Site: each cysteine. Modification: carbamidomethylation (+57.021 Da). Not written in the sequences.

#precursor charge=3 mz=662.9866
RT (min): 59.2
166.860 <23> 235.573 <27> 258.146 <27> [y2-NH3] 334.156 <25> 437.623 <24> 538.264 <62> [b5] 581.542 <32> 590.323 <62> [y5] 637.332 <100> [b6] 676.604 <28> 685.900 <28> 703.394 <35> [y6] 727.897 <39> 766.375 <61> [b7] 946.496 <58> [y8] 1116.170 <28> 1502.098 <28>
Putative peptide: HGETLVEM(ox)QDQIDSLQK - strong, 90%
PTMs: oxidation on M8
Molecular formula: C82H135N23O32S
Theoretical neutral mass: 1985.9364 Da
Error: +0.8 ppm
Explained intensity: 59%
Protein match: Paramyosin (BV898_02601, A0A1W0X882)
Residues: 111-127
Neutral mass: 1985.938 Da

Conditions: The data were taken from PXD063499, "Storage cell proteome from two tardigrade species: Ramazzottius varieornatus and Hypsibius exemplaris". Species listed for the study: Ramazzottius varieornatus and Hypsibius exemplaris. Digestion protease: trypsin. MS/MS on Orbitrap Exploris 480, fragmentation by HCD.